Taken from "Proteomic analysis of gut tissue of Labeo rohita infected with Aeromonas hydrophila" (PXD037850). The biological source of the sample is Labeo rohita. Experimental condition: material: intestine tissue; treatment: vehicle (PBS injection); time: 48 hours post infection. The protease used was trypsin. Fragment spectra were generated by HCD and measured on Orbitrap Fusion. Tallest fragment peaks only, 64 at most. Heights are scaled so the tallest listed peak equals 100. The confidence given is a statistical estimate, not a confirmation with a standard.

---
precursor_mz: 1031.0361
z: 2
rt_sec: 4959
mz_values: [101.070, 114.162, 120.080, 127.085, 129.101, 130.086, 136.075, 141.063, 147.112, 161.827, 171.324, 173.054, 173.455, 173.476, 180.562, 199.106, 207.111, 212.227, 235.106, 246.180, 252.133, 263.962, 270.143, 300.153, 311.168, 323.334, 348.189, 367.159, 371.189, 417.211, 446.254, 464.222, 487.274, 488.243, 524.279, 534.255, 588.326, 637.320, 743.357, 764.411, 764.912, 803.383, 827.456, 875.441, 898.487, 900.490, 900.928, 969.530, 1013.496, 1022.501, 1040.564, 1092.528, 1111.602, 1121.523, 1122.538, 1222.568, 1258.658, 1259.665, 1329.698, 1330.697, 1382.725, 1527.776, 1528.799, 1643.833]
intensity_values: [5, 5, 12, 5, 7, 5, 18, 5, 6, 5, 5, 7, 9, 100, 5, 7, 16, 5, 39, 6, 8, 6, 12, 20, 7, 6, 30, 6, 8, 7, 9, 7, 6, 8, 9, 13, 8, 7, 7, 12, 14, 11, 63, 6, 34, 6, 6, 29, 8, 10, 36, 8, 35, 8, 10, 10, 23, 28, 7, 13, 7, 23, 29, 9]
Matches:
1. AYLADPTAFAAAAPAAAAAEVK | 99%
Calculated mass: 2060.0579 Da | Intensity explained: 63% | Cleavages seen: 14 of 21 | Protein: 60S acidic ribosomal protein P0 (ROHU_005327, A0A498NCF3) | Protein positions: 267-288 | Neutral mass: 2060.058 Da | Stretches of unproven order: A1-Y2, A4-D5, P6-T7, P14-A16, A19-E20
Explained peaks: 827.456: y9; 235.106: b2; 1040.564: y12; 1111.602: y13; 898.487: y10; 348.189: b3; 969.530: y11; 1259.665: y14 M+1; 1258.658: y14; 1527.776: y17; 300.153: int LAD; 136.075: imm Y; 207.111: a2; 764.912: y17^2+ M+1; 534.255: b5; 270.143: int PTA; 120.080: imm F; 764.411: y17^2+; 803.383: b8; 1022.501: precursor-NH3^2+; 446.254: y4; 371.189: int AAEV; 252.133: int PTA-H2O; 588.326: y6; 1092.528: b11; 417.211: int PTAF; 129.101: y1-H2O; 1329.698: y15; 199.106: int PT; 311.168: int AAAP; 246.180: y2; 147.112: y1; 130.086: y1-NH3